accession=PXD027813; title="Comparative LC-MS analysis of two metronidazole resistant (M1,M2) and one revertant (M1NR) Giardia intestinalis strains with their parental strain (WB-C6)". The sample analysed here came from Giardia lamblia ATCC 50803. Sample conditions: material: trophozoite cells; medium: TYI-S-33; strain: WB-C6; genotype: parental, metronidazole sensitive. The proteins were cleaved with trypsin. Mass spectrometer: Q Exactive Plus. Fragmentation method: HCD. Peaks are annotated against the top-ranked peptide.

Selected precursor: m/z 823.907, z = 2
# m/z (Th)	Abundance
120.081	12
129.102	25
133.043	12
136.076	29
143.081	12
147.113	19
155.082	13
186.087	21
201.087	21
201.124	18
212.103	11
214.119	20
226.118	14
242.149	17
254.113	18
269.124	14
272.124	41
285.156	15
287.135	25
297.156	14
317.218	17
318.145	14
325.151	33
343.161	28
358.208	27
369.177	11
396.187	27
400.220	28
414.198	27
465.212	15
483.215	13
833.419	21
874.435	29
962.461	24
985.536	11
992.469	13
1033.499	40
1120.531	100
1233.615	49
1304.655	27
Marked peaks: 129.102 is y1-H2O; 133.043 is immonium C(cam); 143.081 is int AA; 147.113 is y1; 201.087 is b2; 201.124 is int LS; 214.119 is int AAA; 242.149 is int QL; 254.113 is b3-H2O; 272.124 is b3; 285.156 is int AAAA; 317.218 is y3; 325.151 is b4-H2O; 343.161 is b4; 396.187 is b5-H2O; 414.198 is b5; 833.419 is y7; 962.461 is y8; 1033.499 is y9; 1120.531 is y10; 1233.615 is y11; 1304.655 is y12
Top candidate: EAAAALSAEC(cam)DQLGLK
How sure: confident
Not ruled out: none close
PTMs: carbamidomethylation on C10; Chemical formula: C68H115N19O26S; Calculated monoisotopic mass: 1645.7981 Da; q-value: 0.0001; From protein: Uncharacterized protein (GL50803_0015545, A8BZ31); Protein positions: 339-354; Precursor neutral mass: 1645.799 Da; Residues whose order the peaks leave open: E1-A2, C10-L13, G14-L15